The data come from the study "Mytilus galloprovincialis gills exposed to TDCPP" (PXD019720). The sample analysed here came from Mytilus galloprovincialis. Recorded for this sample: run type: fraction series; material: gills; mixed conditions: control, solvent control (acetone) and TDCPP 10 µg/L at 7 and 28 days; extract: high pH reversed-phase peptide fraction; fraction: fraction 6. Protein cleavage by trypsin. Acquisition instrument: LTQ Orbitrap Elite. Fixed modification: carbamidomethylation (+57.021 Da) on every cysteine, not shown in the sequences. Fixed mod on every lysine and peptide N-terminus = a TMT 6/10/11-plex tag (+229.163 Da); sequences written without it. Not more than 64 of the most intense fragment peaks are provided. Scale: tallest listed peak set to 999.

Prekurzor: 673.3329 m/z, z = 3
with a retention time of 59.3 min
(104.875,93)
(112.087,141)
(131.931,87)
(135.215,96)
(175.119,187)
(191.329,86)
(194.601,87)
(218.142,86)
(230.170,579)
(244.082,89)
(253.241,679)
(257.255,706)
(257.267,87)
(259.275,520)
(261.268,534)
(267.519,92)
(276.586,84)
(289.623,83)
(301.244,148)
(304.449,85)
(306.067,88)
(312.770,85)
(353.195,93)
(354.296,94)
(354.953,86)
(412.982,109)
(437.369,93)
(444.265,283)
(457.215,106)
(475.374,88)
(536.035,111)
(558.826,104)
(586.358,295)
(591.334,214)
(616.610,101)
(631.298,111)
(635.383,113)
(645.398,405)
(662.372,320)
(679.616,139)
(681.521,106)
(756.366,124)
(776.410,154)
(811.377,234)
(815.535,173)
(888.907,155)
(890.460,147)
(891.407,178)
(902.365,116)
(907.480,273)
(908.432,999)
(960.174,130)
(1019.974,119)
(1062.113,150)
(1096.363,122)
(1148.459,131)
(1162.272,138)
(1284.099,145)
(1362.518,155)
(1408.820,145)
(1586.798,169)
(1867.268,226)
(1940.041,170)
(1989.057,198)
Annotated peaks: 175.119: y(1); 631.298: y(5); 444.265: b(2); 591.334: b(3); 662.372: b(4); 776.410: b(5); 890.460: b(6); 811.377: y(7)-CH4SO; 908.432: y(8)-CH4SO; 301.244: a(1); 112.087: R-NH3 immonium; 230.170: tag ion
Peptide candidates:
#1 VDFANNRPPM[+15.9949]NNNNR (very likely)
Error: +0.9 ppm | Share of listed intensity explained: 29% | Protein: Insulin-like growth factor 2 mRNA-binding protein 1 (MGAL_10B074132, A0A8B6DGX5) | Organism: Mytilus galloprovincialis | Measured neutral mass: 2016.977 Da | Residues whose order the peaks leave open: V1-D2, R7-M10